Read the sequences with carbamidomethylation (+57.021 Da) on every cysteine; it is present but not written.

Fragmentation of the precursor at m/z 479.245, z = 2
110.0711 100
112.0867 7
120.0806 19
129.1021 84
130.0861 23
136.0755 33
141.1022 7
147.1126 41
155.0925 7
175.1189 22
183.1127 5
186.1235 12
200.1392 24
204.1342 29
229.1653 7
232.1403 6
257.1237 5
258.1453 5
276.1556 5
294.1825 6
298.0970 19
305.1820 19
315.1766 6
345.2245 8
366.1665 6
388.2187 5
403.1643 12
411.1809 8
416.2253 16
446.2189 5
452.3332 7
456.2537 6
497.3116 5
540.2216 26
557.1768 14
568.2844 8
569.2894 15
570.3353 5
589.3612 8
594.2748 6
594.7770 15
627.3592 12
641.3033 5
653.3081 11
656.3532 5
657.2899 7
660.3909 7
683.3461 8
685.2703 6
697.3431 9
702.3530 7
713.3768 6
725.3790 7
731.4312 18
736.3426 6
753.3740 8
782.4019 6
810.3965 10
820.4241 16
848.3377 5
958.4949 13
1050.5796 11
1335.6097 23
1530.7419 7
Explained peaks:
147.11 y1 +K
204.13 y2 +G
305.18 y3 +T
660.39 y6 +IEI
820.42 y7 +C
298.10 b2 +HC
411.18 b3 +I
540.22 b4 +E
653.31 b5 +I
129.10 y1-H2O
130.09 y1-NH3
186.12 y2-H2O
736.34 b6-H2O
403.16 internal-CIE
110.07 imm H
Assignment: HCIEITGK
Reliability: 99%
Modified residues: only the fixed ones
Formula: C40H68N12O13S
Bond coverage: 7 of 7
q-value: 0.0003
Neutral mass: 956.475 Da

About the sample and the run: Digestion protease: trypsin. Which instrument? Orbitrap Exploris 480.